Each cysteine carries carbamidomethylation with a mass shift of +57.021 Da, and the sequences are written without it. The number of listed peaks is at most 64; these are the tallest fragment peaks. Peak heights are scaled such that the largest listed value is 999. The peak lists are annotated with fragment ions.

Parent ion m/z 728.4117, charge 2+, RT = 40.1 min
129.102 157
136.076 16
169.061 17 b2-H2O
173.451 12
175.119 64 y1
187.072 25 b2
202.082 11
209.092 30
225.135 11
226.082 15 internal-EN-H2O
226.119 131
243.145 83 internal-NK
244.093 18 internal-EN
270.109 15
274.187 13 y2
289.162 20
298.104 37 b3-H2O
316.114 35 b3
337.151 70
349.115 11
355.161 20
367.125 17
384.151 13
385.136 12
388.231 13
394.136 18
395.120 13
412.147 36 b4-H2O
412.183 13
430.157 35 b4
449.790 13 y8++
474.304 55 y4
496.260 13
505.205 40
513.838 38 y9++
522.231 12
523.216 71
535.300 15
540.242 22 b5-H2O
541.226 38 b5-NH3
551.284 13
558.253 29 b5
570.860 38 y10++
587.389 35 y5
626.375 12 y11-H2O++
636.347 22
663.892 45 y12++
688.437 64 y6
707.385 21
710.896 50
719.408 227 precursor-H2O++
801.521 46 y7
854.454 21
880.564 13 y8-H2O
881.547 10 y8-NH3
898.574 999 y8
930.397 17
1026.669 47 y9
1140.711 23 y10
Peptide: EGENKPLTISIVR
Est. probability: 99%
Formula: C63H110N18O21; Precursor error: -0.3 ppm; Intensity explained: 70%; Bonds covered: 11 of 12; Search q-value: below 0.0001; Protein match: Carboxy-terminal-processing protease (prc2, A0AA86DYI4); Protein positions: 171-183; Observed mass: 1454.809 Da; Residues the ladder does not order: S10-I11

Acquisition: The study covers Sulfurospirillum multivorans and Sulfurospirillum cavolei NBRC 109482. Recorded for this sample: material: cells; extract: crude extract, short SDS gel cleanup. Protein cleavage by trypsin. Note that the data were acquired on Orbitrap Fusion with HCD fragmentation.